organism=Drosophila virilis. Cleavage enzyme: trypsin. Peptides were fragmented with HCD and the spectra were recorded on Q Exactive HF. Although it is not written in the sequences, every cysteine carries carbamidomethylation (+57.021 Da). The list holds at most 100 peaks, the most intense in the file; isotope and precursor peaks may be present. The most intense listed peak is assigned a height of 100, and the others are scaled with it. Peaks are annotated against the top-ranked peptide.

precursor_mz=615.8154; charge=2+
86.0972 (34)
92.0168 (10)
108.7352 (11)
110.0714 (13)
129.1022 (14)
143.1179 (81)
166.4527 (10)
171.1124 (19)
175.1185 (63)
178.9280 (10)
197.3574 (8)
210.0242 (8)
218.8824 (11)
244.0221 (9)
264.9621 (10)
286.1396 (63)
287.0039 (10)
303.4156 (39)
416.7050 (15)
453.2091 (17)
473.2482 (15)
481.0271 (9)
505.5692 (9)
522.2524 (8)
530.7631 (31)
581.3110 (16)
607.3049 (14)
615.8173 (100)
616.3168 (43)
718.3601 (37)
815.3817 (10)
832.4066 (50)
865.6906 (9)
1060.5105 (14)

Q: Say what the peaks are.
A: 86.0972 [L/I immonium], 110.0714 [H immonium], 143.1179 [a(2)], 171.1124 [b(2)], 175.1185 [y(1)], 286.1396 [b(3)], 416.7050 [y(6)(2+)], 453.2091 [y(3)], 473.2482 [y(7)(2+)], 522.2524 [y(8)-NH3(2+)], 530.7631 [y(8)(2+)], 607.3049 [precursor-NH3(2+)], 615.8173 [precursor(2+)], 616.3168 [precursor(2+) isotope], 718.3601 [y(5)], 815.3817 [y(6)-NH3], 832.4066 [y(6)], 1060.5105 [y(8)]

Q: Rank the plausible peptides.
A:
- GIDINHKYDR, 99%

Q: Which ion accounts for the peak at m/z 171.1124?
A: That's b(2) at m/z 171.1124, in other words the first 2 residues (GI), charge 1+.

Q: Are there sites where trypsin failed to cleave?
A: Uncut after K7; total 1.

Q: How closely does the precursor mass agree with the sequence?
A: Using the theoretical m/z of 615.8149, one obtains an error of +0.8 ppm.

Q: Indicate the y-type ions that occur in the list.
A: y1, y3, y5, y6, y7 and y8.